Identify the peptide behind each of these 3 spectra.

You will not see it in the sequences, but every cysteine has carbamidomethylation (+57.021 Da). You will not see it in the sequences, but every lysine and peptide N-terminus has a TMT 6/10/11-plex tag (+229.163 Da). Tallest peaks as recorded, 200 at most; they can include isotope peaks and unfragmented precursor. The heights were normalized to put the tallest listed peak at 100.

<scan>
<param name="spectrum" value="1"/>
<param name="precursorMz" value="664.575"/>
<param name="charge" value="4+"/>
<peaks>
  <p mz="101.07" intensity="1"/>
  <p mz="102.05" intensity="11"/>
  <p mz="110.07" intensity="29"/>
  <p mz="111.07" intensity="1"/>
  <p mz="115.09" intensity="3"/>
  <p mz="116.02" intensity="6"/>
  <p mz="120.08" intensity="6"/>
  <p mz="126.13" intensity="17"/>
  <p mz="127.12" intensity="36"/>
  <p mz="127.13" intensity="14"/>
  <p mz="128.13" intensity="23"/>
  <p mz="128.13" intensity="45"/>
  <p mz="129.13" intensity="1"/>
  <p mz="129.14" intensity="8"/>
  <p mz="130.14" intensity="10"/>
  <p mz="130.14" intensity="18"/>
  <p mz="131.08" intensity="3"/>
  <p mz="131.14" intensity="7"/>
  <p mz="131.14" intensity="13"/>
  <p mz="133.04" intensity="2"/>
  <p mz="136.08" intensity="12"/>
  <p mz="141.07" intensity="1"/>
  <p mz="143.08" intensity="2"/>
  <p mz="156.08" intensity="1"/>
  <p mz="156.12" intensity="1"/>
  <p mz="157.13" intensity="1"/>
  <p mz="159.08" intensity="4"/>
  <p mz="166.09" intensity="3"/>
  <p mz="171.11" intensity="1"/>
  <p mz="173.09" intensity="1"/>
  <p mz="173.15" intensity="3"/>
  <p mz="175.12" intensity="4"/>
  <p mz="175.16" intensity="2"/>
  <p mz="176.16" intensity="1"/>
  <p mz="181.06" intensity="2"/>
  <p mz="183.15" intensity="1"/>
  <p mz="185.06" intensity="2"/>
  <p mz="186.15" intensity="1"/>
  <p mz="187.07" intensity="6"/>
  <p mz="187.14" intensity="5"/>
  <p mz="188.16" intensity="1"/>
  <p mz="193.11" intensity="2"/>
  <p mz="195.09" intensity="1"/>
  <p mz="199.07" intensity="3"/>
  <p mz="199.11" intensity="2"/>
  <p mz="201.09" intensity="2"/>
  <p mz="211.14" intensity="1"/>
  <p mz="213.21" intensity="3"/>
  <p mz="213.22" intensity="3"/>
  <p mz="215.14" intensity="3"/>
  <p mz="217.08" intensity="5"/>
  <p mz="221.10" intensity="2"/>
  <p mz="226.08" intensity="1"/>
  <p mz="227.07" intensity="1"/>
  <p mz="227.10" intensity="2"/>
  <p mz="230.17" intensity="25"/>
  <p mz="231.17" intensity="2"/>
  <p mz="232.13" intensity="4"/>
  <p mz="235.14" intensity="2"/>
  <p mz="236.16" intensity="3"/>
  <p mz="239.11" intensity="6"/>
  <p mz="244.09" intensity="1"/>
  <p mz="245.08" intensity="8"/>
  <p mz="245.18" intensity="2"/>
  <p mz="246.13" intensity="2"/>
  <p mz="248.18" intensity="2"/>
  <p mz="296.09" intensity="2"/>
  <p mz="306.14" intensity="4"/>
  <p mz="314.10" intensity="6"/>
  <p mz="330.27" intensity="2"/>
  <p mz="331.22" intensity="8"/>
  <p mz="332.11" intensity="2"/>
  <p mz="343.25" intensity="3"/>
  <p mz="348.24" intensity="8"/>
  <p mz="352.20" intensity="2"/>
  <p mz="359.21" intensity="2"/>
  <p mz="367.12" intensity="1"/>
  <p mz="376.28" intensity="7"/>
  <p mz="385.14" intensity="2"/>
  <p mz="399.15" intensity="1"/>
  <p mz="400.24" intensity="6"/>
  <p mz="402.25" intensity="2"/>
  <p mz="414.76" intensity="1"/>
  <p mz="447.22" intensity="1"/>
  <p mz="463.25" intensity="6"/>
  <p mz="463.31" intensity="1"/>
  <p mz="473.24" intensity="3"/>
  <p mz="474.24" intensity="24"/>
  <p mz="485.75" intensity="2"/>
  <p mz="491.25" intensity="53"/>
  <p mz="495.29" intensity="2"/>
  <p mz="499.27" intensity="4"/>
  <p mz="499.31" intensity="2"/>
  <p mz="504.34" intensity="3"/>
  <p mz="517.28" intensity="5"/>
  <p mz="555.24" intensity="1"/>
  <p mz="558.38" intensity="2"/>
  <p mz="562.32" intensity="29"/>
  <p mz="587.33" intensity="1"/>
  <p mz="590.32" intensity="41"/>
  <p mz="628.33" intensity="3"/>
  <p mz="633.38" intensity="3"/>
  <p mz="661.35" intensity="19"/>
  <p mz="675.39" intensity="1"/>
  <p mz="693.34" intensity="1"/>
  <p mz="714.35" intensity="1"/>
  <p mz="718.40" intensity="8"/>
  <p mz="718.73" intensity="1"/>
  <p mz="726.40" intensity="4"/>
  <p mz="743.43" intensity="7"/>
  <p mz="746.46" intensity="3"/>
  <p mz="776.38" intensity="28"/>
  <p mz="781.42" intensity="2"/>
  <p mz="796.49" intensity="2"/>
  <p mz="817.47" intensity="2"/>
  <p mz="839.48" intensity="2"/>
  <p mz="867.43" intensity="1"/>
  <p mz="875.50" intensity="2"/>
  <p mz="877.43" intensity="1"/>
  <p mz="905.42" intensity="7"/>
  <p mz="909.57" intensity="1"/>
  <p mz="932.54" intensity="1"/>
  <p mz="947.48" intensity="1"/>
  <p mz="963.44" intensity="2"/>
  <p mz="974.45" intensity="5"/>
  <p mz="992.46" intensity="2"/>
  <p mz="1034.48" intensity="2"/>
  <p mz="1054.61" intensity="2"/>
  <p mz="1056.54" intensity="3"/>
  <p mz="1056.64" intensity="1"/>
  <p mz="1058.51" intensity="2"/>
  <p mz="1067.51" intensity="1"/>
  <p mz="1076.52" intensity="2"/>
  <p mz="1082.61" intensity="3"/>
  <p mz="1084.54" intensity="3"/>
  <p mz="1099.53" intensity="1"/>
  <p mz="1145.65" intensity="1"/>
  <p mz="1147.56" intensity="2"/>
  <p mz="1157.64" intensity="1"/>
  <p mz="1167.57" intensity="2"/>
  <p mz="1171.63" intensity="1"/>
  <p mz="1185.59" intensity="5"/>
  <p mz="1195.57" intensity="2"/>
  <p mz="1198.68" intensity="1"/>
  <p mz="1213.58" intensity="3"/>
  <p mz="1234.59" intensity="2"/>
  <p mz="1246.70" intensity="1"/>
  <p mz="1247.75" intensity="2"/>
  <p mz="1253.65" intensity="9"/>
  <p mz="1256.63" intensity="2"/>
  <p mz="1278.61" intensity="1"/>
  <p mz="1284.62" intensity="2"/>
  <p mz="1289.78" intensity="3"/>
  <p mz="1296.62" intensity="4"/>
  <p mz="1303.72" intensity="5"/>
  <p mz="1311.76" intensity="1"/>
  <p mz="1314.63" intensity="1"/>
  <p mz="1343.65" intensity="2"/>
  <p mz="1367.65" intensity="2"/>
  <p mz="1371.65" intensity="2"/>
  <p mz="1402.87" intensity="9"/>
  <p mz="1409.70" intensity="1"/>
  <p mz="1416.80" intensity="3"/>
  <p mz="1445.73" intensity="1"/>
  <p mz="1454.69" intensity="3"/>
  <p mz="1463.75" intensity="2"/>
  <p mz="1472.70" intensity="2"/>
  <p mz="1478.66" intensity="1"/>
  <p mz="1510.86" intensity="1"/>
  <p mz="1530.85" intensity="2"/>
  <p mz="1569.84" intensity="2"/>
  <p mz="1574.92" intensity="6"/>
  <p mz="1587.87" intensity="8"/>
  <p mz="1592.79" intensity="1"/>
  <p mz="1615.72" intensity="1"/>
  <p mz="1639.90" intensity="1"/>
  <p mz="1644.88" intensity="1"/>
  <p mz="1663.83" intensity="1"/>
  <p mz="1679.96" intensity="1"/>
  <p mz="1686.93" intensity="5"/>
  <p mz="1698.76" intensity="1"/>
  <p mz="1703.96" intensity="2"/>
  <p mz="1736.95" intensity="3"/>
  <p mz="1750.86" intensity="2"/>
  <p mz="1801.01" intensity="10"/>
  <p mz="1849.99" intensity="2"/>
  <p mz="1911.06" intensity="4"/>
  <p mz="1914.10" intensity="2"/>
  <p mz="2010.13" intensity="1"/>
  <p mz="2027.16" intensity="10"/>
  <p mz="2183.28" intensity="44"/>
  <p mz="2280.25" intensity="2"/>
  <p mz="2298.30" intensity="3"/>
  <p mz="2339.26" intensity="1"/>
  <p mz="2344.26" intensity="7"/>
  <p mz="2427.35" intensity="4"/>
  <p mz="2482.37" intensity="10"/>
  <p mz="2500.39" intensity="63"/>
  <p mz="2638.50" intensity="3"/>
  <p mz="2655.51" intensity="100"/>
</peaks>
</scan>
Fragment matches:
E immonium 102.05
H immonium 110.07
H immonium isotope 111.07
F immonium 120.08
reporter 126.13
reporter 127.12
reporter 127.13
reporter 128.13
reporter 128.13
reporter 129.13
reporter 129.14
reporter 130.14
reporter 130.14
reporter 131.14
reporter 131.14
C(cam) immonium 133.04
y1 166.09
intact tag 230.17
intact tag isotope 231.17
DES-18 internal 314.10
b1 331.22
DES internal 332.11
LHT internal 352.20
a2 463.25
b2-18 473.24
b2 491.25
y4-18 499.27
y4 517.28
KSL internal 558.38
a3 562.32
b3 590.32
b4 661.35
b5 776.38
a6 877.43
b6 905.42
b7-18 974.45
b7 992.46
y7-18 1056.64
y10-18 1445.73
y10 1463.75
y11 1592.79
y12 1663.83
y13 1750.86
Shortlist:
1. TCVADESAENCDKSLHTLF (confidence 0.99)
PTMs: only the fixed ones
Matched intensity: 44%
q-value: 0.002
Protein: Albumin (ALB, P02768)
Species: Homo sapiens

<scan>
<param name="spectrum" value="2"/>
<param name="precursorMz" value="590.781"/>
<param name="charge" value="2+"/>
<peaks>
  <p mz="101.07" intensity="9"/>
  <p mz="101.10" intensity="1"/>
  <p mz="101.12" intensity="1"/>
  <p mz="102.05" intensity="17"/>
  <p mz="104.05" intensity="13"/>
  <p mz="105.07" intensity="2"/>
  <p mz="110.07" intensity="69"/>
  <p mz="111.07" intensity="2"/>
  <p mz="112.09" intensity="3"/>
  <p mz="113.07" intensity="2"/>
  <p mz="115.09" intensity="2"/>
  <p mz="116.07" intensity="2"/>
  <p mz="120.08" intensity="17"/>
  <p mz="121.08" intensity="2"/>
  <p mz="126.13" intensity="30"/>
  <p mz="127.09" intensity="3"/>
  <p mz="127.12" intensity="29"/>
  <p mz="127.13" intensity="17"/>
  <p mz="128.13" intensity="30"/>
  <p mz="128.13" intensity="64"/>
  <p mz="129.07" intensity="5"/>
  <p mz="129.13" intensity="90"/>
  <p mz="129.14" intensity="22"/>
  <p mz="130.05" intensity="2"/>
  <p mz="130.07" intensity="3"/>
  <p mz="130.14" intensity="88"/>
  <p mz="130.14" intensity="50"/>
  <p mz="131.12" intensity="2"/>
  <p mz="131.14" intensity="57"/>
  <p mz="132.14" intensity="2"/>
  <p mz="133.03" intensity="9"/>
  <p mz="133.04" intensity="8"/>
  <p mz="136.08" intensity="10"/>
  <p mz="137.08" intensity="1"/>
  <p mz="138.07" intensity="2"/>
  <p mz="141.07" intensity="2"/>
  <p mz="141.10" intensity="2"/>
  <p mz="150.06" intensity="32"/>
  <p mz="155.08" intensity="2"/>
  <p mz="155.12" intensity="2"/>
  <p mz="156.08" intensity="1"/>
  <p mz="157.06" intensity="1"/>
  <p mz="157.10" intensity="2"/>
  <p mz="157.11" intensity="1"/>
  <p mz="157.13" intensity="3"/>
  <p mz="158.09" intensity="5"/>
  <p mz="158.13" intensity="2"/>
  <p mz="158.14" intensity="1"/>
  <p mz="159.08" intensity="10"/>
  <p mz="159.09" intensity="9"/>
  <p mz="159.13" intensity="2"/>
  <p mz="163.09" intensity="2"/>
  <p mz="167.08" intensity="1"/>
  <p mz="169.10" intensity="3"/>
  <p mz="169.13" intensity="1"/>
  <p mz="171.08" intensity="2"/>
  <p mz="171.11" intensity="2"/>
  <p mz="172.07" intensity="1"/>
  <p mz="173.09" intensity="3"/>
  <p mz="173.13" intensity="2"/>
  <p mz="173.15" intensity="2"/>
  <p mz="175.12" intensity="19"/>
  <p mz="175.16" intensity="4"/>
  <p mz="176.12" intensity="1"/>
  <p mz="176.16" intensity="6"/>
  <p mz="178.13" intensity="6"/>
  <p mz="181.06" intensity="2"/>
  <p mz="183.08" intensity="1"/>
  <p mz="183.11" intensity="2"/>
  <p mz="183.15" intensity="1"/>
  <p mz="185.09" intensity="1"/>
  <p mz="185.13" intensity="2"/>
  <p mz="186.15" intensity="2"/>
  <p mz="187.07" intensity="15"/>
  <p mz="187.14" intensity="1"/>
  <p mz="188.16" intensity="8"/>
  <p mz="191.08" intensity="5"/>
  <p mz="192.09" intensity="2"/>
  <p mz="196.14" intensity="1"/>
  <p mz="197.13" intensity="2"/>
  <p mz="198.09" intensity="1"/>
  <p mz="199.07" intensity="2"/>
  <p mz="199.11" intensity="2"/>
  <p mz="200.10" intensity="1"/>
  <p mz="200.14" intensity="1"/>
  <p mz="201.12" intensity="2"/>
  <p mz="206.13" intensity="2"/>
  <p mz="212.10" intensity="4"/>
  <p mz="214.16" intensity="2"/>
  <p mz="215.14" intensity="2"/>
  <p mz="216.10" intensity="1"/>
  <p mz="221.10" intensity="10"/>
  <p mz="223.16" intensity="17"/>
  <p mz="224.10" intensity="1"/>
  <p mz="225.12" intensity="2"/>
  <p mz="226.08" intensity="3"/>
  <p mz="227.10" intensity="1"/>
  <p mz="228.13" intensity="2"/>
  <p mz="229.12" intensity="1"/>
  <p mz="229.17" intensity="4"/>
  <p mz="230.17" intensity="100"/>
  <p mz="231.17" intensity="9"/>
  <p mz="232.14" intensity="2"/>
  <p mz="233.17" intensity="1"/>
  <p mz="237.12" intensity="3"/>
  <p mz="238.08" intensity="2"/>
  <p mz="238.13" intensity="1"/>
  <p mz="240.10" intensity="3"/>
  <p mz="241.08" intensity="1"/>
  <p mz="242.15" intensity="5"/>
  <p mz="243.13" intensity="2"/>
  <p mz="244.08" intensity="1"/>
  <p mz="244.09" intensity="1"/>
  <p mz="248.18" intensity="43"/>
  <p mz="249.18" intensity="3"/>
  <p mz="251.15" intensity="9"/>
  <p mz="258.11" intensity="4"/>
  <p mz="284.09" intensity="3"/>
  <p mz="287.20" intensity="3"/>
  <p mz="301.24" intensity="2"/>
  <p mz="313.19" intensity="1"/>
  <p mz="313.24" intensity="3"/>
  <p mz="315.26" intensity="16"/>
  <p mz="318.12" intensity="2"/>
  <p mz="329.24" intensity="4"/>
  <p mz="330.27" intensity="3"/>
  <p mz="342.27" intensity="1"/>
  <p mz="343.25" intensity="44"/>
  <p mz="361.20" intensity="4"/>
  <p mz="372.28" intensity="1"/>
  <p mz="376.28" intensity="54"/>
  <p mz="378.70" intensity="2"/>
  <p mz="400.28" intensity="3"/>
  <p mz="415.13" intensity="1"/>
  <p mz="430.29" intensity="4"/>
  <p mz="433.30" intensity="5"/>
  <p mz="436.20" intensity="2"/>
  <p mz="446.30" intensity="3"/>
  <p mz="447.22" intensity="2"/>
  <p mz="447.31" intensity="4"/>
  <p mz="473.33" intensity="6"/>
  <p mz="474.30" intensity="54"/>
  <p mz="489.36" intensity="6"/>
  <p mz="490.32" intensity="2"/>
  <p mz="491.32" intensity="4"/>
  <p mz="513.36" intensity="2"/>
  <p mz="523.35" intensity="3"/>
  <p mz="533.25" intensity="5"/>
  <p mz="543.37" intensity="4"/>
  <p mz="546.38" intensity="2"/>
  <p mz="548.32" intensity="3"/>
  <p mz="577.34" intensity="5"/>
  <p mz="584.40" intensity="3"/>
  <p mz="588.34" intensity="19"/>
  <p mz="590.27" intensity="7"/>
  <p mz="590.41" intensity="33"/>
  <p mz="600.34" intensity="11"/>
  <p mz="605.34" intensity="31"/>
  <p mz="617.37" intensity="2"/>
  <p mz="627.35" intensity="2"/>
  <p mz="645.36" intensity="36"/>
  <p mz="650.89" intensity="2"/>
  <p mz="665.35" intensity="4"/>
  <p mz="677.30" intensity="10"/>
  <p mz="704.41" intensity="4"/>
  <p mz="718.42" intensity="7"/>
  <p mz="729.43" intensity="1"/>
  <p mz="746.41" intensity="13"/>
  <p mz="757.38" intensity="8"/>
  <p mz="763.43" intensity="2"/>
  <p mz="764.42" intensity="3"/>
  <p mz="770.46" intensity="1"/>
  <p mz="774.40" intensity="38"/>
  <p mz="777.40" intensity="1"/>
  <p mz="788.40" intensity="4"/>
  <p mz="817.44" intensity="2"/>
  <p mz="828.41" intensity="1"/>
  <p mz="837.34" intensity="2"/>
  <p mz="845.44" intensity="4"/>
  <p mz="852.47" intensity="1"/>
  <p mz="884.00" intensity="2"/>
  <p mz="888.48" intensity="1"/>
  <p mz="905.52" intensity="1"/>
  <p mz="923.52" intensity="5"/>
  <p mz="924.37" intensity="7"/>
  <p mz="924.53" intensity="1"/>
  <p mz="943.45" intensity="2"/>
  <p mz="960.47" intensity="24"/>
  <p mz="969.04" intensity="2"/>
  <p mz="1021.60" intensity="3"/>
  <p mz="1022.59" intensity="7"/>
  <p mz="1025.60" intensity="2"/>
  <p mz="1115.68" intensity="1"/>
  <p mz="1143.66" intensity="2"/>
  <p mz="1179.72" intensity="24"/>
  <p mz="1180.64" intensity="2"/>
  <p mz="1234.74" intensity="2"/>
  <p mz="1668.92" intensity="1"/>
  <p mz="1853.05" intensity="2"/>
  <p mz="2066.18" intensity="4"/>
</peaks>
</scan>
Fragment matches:
E immonium 102.05
M immonium 104.05
reporter 126.13
reporter 127.12
reporter 127.13
reporter 128.13
reporter 128.13
reporter 129.13
reporter 129.14
reporter 130.14
reporter 130.14
reporter 131.14
reporter isotope 132.14
y1 150.06
y2 221.10
intact tag 230.17
intact tag isotope 231.17
GEA-18 internal 240.10
GEA internal 258.11
a1 315.26
b1 343.25
a2 446.30
b2 474.30
b3 588.34
a4 617.37
b4-18 627.35
b4 645.36
a5 746.41
b5-17 757.38
b5 774.40
a6 817.44
b6-17 828.41
b6 845.44
b7-17 943.45
b7 960.47
Shortlist:
1. IMNGEADAM (confidence 0.99)
PTMs: only the fixed ones
Matched intensity: 55%
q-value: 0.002
Protein: Serotransferrin (TF, P02787)
Species: Homo sapiens

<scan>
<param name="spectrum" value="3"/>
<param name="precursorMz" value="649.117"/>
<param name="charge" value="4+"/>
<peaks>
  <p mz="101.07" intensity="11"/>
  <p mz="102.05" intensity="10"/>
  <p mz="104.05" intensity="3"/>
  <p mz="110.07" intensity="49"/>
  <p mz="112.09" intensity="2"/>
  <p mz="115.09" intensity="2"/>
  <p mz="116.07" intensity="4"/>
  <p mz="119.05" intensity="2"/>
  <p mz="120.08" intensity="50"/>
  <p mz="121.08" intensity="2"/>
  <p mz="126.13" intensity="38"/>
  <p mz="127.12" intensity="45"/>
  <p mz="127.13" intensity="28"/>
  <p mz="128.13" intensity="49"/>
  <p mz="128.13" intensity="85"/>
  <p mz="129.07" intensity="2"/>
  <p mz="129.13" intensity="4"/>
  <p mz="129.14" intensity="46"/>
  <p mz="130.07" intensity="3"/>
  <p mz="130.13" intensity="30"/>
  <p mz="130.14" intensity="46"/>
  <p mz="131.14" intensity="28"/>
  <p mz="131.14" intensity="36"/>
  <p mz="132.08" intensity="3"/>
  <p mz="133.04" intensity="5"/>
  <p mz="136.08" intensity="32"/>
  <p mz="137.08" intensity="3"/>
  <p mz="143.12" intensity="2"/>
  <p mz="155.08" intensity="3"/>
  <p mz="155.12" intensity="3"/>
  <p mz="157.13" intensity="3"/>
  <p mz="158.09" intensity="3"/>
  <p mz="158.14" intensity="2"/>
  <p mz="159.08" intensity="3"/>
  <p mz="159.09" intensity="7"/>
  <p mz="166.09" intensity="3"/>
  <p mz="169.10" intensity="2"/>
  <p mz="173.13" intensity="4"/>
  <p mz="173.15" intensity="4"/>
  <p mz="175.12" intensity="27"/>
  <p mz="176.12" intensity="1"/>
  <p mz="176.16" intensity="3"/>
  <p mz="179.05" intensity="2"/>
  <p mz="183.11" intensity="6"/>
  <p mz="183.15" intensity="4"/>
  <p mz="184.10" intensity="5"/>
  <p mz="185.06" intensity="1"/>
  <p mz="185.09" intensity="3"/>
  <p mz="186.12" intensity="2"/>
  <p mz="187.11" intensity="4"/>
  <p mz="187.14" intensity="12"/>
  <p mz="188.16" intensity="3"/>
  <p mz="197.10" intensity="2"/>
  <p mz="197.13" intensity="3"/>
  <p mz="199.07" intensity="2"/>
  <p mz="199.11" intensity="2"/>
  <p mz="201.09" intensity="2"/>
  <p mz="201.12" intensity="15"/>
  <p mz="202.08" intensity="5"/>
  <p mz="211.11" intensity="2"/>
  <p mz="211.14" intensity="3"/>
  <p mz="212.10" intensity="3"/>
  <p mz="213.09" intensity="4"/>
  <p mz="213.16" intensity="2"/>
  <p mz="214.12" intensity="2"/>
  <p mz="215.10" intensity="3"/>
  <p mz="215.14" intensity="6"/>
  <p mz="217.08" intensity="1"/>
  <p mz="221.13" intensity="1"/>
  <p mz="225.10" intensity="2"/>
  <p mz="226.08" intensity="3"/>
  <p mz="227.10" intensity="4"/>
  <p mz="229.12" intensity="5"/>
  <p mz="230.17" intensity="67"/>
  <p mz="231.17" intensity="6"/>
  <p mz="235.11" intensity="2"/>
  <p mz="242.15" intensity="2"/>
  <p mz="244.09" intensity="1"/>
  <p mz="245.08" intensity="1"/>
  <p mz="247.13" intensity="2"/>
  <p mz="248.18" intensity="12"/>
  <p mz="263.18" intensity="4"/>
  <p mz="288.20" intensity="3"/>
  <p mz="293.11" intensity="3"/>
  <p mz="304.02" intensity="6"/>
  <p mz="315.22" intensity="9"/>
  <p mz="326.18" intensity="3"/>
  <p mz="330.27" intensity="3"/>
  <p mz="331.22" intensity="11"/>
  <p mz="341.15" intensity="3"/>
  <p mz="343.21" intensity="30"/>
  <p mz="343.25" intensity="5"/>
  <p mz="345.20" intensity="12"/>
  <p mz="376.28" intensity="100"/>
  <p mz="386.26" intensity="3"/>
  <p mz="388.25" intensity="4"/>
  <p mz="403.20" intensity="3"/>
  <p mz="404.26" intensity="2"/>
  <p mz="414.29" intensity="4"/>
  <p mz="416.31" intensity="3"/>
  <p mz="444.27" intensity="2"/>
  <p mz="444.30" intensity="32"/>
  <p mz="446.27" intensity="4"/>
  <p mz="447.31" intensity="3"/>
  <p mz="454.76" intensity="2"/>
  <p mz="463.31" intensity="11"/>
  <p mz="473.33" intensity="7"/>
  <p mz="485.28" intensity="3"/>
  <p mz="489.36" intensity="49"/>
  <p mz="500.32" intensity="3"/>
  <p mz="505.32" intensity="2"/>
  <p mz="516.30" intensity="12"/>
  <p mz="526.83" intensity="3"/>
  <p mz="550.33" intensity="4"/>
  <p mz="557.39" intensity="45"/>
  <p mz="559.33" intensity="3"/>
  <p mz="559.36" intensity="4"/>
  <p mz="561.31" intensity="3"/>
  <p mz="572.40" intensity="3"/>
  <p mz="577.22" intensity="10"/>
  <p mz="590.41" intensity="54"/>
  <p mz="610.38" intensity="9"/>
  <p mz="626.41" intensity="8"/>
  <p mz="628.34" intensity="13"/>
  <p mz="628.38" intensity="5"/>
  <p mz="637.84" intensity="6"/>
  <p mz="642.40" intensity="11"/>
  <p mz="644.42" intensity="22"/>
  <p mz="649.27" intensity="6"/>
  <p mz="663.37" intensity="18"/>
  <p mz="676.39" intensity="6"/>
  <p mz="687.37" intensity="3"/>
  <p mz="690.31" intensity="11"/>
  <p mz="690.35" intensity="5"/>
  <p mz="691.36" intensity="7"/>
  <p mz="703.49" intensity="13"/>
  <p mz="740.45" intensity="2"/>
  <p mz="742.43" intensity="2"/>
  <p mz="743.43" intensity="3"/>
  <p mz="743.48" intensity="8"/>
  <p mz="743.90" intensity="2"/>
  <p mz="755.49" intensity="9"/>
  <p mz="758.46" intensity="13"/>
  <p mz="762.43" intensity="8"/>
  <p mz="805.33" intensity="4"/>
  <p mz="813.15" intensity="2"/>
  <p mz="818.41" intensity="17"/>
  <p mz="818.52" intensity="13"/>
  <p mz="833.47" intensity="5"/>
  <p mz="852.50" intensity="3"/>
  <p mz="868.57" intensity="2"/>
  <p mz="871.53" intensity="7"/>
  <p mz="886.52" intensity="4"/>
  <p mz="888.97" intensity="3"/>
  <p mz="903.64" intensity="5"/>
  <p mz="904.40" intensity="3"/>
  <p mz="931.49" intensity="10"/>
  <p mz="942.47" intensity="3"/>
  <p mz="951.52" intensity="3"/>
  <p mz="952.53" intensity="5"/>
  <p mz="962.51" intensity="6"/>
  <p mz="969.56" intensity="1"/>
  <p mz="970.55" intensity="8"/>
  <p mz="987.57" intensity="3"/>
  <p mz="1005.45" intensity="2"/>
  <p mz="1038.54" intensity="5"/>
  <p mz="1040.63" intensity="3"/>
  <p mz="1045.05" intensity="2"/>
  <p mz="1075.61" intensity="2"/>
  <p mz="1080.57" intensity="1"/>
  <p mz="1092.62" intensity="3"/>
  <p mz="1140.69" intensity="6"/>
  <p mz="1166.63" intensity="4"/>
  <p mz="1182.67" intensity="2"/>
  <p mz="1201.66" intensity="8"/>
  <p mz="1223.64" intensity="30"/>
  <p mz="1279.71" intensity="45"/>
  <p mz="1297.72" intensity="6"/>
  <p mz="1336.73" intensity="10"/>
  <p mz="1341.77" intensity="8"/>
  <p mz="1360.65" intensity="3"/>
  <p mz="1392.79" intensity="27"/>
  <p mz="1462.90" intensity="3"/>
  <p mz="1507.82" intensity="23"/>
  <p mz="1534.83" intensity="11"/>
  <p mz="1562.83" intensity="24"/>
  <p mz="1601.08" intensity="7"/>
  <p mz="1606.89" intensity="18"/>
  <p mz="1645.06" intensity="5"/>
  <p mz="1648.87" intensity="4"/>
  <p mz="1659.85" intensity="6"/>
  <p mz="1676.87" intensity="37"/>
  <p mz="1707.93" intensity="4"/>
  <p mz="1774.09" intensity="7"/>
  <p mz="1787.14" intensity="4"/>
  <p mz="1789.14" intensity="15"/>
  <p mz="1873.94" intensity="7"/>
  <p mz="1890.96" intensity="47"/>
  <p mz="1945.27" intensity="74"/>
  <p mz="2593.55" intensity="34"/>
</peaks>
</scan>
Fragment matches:
Q immonium 101.07
reporter 126.13
reporter 127.12
reporter 127.13
reporter 128.13
reporter 128.13
reporter 129.13
reporter 129.14
reporter 130.13
reporter 130.14
reporter 131.14
reporter 131.14
LS-28 internal 173.13
LS-18 internal 183.11
IP-28 internal 183.15
NV-28 internal 186.12
VD-28 internal 187.11
IT-28 internal 187.14
IT-18 internal 197.13
LS internal 201.12
SN internal 202.08
IP internal 211.14
NV internal 214.12
VD internal 215.10
IT internal 215.14
DI internal 229.12
intact tag 230.17
intact tag isotope 231.17
b1 331.22
y1 376.28
a2 416.31
b2 444.30
y2 489.36
b3 557.39
y3-18 572.40
PE[Cation:Na]NVD internal 577.22
y3 590.41
b4-18 626.41
b4 644.42
PE[Cation:Na]NVDI internal 690.31
y4 703.49
b5-18 740.45
b5 758.46
y5 818.52
b6 886.52
b7-18 969.56
b7 987.57
b9 1201.66
y9 1279.71
b10-17 1297.72
y10 1392.79
y11 1507.82
a12 1534.83
b12 1562.83
y12 1606.89
a13 1648.87
b13-17 1659.85
b13 1676.87
y13 1707.93
b15-17 1873.94
b15 1890.96
Shortlist:
1. TILSNQTVDIPENVDITLK plus a sodium ion in place of a proton (+21.982 Da), site not determined (confidence 0.90)
Protein: Large ribosomal subunit protein uL6 (RPL9, P32969)
Species: Homo sapiens

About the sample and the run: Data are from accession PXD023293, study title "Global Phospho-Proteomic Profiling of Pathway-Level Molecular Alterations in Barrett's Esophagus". The sample originates from Homo sapiens. Biopsies lysed in 8 M urea, homogenized, reduced/alkylated, trypsin digested, TMT-11plex labelled and pooled; offline reverse-phase fractionation (discovery cohort); TiO2 phosphopeptide enrichment; Easy nLC 1200 nanoflow LC on Q Exactive HF-X, HCD; MaxQuant search. The peptides result from digestion with trypsin. Acquired on Q Exactive HF-X. The software merged each recognised isotope cluster into one peak at charge 1.